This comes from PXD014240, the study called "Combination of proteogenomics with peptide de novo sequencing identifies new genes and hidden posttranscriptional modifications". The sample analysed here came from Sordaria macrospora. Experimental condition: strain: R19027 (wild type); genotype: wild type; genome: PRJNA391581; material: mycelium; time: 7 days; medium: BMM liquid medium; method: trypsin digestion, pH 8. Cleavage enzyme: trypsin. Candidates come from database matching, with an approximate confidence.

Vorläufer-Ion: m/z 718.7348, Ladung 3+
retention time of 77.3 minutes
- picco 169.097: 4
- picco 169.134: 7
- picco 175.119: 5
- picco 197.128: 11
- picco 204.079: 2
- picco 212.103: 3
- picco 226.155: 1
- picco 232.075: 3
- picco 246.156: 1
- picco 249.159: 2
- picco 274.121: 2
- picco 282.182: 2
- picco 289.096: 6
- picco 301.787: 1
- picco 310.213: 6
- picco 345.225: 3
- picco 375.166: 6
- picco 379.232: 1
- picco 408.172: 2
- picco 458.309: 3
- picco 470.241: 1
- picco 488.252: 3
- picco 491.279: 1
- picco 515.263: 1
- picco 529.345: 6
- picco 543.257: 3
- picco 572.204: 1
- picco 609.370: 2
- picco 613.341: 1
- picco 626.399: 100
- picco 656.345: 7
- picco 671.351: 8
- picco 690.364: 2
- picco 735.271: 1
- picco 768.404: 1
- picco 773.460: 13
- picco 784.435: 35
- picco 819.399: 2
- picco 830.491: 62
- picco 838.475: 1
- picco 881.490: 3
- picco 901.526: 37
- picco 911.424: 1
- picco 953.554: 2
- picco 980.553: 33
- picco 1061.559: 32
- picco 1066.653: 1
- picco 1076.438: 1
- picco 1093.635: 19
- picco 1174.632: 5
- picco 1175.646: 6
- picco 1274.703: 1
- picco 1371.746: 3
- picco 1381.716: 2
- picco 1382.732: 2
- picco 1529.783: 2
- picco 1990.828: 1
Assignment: KPAPNYIPVLC(cam)AGFPAIVAR (confidence 99%)
Mods: carbamidomethylation on C11; Elemental formula: C101H160N26O24S; Explained intensity: 92%; Cleavages seen: 15 of 19; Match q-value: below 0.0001; From protein: Nucleoporin Nup54 alpha-helical domain-containing protein (SMACR_05996, A0A8S8ZXB0); Taxon: Sordaria macrospora; Measured neutral mass: 2153.183 Da; Stretches of unproven order: K1-P2, A3-Y6
Peak identities: 175.119 y1 +R | 246.156 y2 +A | 345.225 y3 +V | 458.309 y4 +I | 529.345 y5 +A | 626.399 y6 +P | 773.460 y7 +F | 830.491 y8 +G | 901.526 y9 +A | 1061.559 y10 +C(cam) | 1174.632 y11 +L | 226.155 b2 +KP | 671.351 b6 | 784.435 b7 +I | 881.490 b8 +P | 980.553 b9 +V | 1093.635 b10 +L | 609.370 y6-NH3 | 169.097 int. PA | 169.134 int. PV-CO | 197.128 int. PV | 204.079 int. C(cam)A-CO | 212.103 int. PN | 232.075 int. C(cam)A | 274.121 int. LC(cam) | 282.182 int. PAI | 289.096 int. C(cam)AG | 310.213 int. IPV | 375.166 int. PNY | 470.241 int. PVLC(cam) | 488.252 int. PNYI | 543.257 int. PAPNY | 656.345 int. PAPNYI | 1175.646 y11 13C